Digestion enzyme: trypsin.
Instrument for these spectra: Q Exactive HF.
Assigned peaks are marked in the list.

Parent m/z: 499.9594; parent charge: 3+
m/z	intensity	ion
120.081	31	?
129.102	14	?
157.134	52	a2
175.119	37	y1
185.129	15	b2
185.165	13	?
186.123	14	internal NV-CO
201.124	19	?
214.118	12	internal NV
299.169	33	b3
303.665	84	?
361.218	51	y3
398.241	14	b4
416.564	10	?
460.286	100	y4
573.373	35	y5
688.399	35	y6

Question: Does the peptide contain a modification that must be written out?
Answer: Nope.

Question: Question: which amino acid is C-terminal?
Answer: R, that is, arginine.

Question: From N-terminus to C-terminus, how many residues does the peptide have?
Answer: 14 residues.

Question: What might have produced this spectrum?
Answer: AINVLADLDIVSVR - confident, 99%

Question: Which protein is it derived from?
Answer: GntR family transcriptional regulator (IGS65_002930, A0AAX1K4J9), residues 55 to 68.

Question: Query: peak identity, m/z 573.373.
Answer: The m/z 573.373 peak is y5, meaning the last 5 residues (IVSVR), charge 1+.